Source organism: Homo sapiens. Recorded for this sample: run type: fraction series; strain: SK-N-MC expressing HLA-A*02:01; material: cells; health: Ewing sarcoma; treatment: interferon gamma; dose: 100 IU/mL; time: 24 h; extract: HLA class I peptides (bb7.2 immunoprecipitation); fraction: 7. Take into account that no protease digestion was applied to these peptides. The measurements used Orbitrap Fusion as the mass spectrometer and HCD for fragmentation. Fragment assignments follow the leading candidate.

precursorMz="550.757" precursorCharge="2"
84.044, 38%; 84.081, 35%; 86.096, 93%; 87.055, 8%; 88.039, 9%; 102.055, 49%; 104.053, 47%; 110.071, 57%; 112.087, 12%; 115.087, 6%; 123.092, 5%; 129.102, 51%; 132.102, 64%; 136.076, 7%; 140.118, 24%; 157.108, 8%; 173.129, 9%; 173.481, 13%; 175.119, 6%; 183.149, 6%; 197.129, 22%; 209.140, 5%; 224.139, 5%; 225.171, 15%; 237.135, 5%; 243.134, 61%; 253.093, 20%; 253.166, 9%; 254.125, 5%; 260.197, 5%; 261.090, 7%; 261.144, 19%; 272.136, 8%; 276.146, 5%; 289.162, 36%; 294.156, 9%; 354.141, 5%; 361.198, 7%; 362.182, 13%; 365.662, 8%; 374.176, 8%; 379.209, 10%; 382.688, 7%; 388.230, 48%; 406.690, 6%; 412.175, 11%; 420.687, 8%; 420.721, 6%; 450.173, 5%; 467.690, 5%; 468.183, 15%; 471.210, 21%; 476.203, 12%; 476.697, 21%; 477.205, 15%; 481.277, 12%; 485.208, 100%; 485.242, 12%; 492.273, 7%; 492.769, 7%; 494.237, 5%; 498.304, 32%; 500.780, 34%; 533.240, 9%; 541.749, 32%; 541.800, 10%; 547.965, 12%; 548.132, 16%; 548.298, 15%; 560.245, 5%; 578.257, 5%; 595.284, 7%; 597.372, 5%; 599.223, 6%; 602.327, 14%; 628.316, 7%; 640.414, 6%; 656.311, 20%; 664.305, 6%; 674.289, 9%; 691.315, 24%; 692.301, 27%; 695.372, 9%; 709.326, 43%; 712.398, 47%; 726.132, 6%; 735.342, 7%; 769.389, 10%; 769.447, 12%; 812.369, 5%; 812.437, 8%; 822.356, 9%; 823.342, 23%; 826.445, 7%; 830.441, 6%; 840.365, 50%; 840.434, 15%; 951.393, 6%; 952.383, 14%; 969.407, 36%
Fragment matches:
ion	m/z
y1+ +L	132.102
y2+ +E	261.144
b3+ +QLH	379.209
b4+ +D	494.237
b5+ +T	595.284
b6+ +N	709.326
b7+ +M	840.365
b7++	420.687
b8+ +E	969.407
b8++	485.208
y2-H2O+	243.134
y3-H2O+	374.176
b2-H2O+	224.139
b3-H2O+	361.198
b3-NH3+	362.182
b4-NH3+	477.205
b5-NH3+	578.257
b6-H2O+	691.315
b6-NH3+	692.301
b7-H2O+	822.356
b7-NH3+	823.342
b7-NH3++	412.175
b8-H2O+	951.393
b8-NH3+	952.383
b8-H2O++	476.203
b8-NH3++	476.697
a7+	812.369
parent-H2O++	541.749
internal HD	253.093
internal ME	261.090
internal HDT	354.141
internal HDTN	468.183
imm(E-H2O)	84.044
imm(L/I)	86.096
imm(N)	87.055
imm(D)	88.039
imm(E)	102.055
imm(M)	104.053
imm(H)	110.071
Top candidate: QLHDTNMEL - almost certain
Molecular formula: C45H73N13O17S
Share of listed intensity explained: 56%
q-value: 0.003
Taxon: Homo sapiens
Neutral mass: 1099.499 Da
Order not fixed by the main ion series: Q1-H3
Probably co-isolated: RLLDVDNRV, 2+, precursor 550.31. Ions: y3+ 388.230, b4+ 498.304, b5+ 597.372, y5+ 602.327, b6+ 712.398, b7+ 826.445, y7+ 830.441